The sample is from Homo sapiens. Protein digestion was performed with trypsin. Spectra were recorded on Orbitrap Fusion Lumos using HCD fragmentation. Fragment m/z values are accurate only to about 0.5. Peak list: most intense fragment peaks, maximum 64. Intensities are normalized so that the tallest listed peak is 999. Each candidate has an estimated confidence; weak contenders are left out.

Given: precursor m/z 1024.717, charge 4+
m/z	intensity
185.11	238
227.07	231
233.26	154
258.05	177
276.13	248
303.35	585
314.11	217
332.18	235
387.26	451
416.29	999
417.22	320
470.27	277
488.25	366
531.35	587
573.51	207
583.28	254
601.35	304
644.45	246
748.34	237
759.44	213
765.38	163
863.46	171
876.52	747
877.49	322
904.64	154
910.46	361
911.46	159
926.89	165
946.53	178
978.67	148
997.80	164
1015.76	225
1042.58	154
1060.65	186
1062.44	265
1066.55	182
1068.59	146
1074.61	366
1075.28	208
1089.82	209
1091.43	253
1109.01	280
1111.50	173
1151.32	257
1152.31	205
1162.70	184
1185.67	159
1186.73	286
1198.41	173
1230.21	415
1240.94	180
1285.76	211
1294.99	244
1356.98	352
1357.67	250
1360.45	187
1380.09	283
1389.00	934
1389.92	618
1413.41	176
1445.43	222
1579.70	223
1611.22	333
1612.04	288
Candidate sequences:
#1 C[+57.0215]PETLFQPSFIGMESAGIHETTYNSIM[+15.9949]KC[+47.9847]DIDIRK: 90%
PTMs: carbamidomethylation on C1, oxidation on M27 and trioxidation on C29 | Chemical formula: C175H275N45O60S4 | Explained intensity: 60% | Cleavages seen: 23 of 34 | Neutral mass: 4094.839 Da
Peak labels: 258.05 (b2) | 303.35 (y2) | 387.26 (b3) | 416.29 (y3) | 417.22 (y3 isotope) | 470.27 (b4-H2O) | 488.25 (b4) | 531.35 (y4) | 583.28 (b5-H2O) | 601.35 (b5) | 644.45 (y5) | 748.34 (b6) | 759.44 (y6) | 876.52 (b7) | 877.49 (b7 isotope) | 910.46 (y7) | 911.46 (y7 isotope) | 926.89 (b17++) | 997.80 (y16++) | 1042.58 (b9-H2O) | 1060.65 (b9) | 1074.61 (y28+++) | 1151.32 (y19++) | 1185.67 (y9) | 1186.73 (y20++) | 1230.21 (y21++) | 1285.76 (y22-H2O++) | 1294.99 (y22++) | 1360.45 (y23++) | 1389.00 (y24++) | 1445.43 (y25++) | 1611.22 (y28++)